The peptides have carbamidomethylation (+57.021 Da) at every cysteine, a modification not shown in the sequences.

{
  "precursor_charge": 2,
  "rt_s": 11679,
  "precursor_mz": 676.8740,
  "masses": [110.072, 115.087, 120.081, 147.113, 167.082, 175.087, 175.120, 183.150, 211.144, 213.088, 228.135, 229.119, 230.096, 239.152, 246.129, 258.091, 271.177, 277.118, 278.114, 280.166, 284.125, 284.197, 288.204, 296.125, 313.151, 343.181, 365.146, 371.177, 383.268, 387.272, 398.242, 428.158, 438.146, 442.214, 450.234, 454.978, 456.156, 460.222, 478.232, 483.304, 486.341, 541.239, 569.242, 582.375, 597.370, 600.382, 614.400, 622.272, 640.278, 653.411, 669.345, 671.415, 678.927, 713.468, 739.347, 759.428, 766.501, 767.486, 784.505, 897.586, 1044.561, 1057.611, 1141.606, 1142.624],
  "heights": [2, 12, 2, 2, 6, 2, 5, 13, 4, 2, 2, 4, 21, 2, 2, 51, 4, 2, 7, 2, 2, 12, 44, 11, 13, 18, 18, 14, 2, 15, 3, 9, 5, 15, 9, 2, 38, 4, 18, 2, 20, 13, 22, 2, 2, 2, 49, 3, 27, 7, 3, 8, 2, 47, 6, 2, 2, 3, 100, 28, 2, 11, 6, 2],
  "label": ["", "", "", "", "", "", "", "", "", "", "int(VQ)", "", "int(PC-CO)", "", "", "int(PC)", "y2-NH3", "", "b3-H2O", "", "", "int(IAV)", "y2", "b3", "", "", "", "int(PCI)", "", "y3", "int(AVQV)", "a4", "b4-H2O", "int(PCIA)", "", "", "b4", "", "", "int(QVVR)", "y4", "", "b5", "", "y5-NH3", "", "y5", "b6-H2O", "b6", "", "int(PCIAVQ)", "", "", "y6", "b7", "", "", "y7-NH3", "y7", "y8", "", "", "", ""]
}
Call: [Gln->pyro-Glu]-QSPCIAVQVVRI
Confidence: almost certain
Modified residues: cyclisation to pyroglutamate on the N-terminus
Calculated mass: 1351.7282 Da
Explained intensity: 73%
Bond coverage: 8 of 11
Protein match: DNA polymerase alpha subunit B (POLA2, Q14181)
Residues: 587-598
Organism: Homo sapiens
Residues the ladder does not order: Q1-P3, R11-I12

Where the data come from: Sample origin: Homo sapiens. Experimental condition: strain: HEK293T; material: cells; method: Q Exactive, data-dependent MS/MS. Which fragmentation method? HCD.